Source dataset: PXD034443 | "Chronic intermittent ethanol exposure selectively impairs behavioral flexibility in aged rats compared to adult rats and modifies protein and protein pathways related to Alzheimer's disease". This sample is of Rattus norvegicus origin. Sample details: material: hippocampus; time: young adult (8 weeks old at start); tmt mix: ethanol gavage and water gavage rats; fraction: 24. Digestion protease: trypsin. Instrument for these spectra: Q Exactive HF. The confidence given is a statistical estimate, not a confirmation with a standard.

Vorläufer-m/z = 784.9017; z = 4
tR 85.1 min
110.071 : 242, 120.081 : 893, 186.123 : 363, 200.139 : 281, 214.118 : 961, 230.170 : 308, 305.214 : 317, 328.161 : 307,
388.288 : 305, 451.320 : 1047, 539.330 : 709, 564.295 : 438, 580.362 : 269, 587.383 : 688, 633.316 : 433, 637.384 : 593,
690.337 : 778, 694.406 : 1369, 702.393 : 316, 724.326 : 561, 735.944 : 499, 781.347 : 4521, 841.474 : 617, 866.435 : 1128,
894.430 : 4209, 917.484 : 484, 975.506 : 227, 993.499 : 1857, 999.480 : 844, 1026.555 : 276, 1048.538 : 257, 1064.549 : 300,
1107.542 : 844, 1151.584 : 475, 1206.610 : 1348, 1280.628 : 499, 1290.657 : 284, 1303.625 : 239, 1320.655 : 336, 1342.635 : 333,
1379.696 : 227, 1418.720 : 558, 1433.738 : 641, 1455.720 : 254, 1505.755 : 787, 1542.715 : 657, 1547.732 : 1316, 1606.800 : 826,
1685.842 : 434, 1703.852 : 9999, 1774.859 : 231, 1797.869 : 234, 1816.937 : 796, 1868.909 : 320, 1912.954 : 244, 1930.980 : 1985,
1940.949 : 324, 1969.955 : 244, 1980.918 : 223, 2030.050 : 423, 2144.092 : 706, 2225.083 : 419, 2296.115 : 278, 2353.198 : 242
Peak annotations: [(451.320, "y1"), (580.362, "y2"), (637.384, "y3"), (694.406, "y4"), (841.474, "y5"), (1026.555, "y8"), (1290.657, "y10"), (1418.720, "y12"), (1505.755, "y13"), (1606.800, "y14"), (1703.852, "y15"), (1816.937, "y16"), (1930.980, "y17"), (2030.050, "y18"), (2144.092, "y19"), (564.295, "b3"), (724.326, "b4"), (781.347, "b5"), (894.430, "b6"), (993.499, "b7"), (1107.542, "b8"), (1206.610, "b9"), (1320.655, "b10"), (1433.738, "b11"), (2225.083, "b20"), (2296.115, "b21"), (1685.842, "y15-H2O"), (1912.954, "y17-H2O"), (1303.625, "b10-NH3"), (1980.918, "b17-NH3"), (866.435, "a6"), (186.123, "internal VN-CO"), (214.118, "internal VN"), (328.161, "internal NVN"), (120.081, "imm. F"), (305.214, "whole tag")]
Top candidate: [+304.2071]-GSDC[+57.0215]GIVNVNIPTSGAEIGGAFGGEK[+304.2071] plus a sodium ion in place of a proton (+21.982 Da), site not determined 0.90
Source protein: Alpha-aminoadipic semialdehyde dehydrogenase (Aldh7a1, Q64057) | Position in protein: 475-500 | Organism: Rattus norvegicus | Precursor neutral mass: 3135.578 Da